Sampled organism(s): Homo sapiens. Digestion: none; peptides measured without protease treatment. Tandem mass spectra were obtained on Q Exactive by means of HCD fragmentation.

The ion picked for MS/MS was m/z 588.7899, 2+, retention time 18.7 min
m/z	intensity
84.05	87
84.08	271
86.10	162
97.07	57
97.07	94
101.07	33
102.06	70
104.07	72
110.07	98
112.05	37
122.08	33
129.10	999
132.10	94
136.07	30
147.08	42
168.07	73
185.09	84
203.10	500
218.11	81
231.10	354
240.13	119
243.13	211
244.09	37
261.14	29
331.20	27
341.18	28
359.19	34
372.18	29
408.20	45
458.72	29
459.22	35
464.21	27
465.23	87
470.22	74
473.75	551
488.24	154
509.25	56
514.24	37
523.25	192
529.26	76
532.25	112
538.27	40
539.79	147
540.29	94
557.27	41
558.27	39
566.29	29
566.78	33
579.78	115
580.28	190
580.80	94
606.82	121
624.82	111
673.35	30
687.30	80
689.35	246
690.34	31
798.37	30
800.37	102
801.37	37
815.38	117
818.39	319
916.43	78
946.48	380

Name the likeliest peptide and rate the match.
TEKEGKDQEL
Est. probability: 0.99

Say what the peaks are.
84.05: Imm-E-H2O
84.08: Imm-K-NH3
86.10: Imm-L/I
101.07: Imm-Q
102.06: Imm-E
132.10: y1
203.10: a2
231.10: b2
243.13: y2-H2O
244.09: internal DQ
261.14: y2
331.20: a3
341.18: b3-H2O
359.19: b3
372.18: y3-NH3
458.72: b8++
465.23: y8-NH3++
470.22: b4-H2O
473.75: y8++
488.24: b4
514.24: b9-H2O++
523.25: b9++
529.26: y9-H2O++
538.27: y9++
579.78: p-H2O++
580.28: p-NH3++
673.35: b6
689.35: y6
800.37: y7-H2O
801.37: y7-NH3
818.39: y7
916.43: b8
946.48: y8

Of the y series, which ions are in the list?
y1, y2, y6, y7, y8 and y9.

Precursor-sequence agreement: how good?
-1.5 ppm, based on a calculated m/z of 588.7908.